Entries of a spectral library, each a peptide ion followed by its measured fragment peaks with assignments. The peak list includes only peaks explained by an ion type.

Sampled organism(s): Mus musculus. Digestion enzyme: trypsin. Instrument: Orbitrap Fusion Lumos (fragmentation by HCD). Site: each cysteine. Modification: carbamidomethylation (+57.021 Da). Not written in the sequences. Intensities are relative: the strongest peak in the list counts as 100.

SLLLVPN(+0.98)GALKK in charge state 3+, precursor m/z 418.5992
129.102|19 = y1-H2O
130.086|5 = y1-NH3
147.112|8 = y1
173.128|100 = a2
185.164|15 = int LV-CO
197.128|2 = int VP
199.180|42 = int LL-CO
201.123|35 = b2
213.086|6 = int PN(+0.98)
213.159|3 = int LV
227.175|48 = int LL
242.185|6 = int LK
244.092|6 = int N(+0.98)GA
270.108|3 = int PN(+0.98)G
275.207|6 = y2
314.207|15 = b3
326.244|2 = int LLV
341.145|5 = int PN(+0.98)GA
357.176|4 = int N(+0.98)GAL
364.718|44 = y7++
414.253|3 = y8++
454.229|10 = int PN(+0.98)GAL
516.351|15 = y5
582.325|16 = int PN(+0.98)GALK
631.377|29 = y6
728.431|66 = y7
827.500|4 = y8
Posterior probability: 99%